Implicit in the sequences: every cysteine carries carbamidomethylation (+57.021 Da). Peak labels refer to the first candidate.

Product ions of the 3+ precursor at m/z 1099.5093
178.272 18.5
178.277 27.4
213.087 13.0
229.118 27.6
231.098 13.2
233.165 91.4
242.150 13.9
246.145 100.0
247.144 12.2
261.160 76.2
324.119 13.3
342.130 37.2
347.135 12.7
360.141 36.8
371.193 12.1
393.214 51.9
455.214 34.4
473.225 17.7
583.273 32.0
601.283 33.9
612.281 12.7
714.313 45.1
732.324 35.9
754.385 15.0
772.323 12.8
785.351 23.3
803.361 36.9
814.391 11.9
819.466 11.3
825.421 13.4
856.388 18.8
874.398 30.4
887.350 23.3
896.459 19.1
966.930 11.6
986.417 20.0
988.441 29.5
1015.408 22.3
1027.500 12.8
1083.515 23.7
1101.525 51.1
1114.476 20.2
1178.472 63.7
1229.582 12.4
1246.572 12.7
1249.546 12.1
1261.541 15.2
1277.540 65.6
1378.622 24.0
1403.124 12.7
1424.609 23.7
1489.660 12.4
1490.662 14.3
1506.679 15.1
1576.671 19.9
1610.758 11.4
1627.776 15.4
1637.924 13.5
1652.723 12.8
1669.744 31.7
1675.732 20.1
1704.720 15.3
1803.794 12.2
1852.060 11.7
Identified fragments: [(246.145, "y2"), (393.214, "y3"), (1378.622, "y11"), (1506.679, "y12"), (1669.744, "y13"), (231.098, "b2"), (360.141, "b3"), (473.225, "b4"), (601.283, "b5"), (732.324, "b6"), (803.361, "b7"), (874.398, "b8"), (988.441, "b9"), (1101.525, "b10"), (1229.582, "b11"), (1627.776, "b15"), (1403.124, "b24^2+"), (229.118, "y2-NH3"), (1246.572, "y10-NH3"), (1489.660, "y12-NH3"), (1652.723, "y13-NH3"), (213.087, "b2-H2O"), (342.130, "b3-H2O"), (455.214, "b4-H2O"), (583.273, "b5-H2O"), (714.313, "b6-H2O"), (785.351, "b7-H2O"), (856.388, "b8-H2O"), (1083.515, "b10-H2O"), (1610.758, "b15-NH3"), (233.165, "int(FL-CO)"), (242.150, "int(LQ)"), (247.144, "int(VF)"), (261.160, "int(FL)"), (371.193, "int(ELQ)"), (1490.662, "y12-NH3 isotope")]
Candidate peptides:
1. ETELQMAANLQANNVYQDNERDQEVFLN (99%)
Modifications: none
Chemical formula: C138H214N40O52S
Precursor mass error: +0.3 ppm
Backbone bonds with an ion: 16 of 27
Protein: DNA replication licensing factor MCM6 (MCM6, P53091)
Residues: 479-506
Peptide ends: one end was not made by the enzyme
Stretches of unproven order: E1-T2, A12-V15, D18-E24, L27-N28

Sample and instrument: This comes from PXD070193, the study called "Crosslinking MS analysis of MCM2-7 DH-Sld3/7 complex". This sample is of Saccharomyces cerevisiae origin. Sample conditions: run type: fraction series; material: purified MCM2-7 double hexamer-Sld3/Sld7 protein complex; treatment: BS3 crosslinking; dose: 5 mM BS3; extract: tryptic peptides, size exclusion enriched crosslinked peptides; fraction: SEC fraction 8. Enzyme: trypsin. Instrument: Orbitrap Fusion Lumos.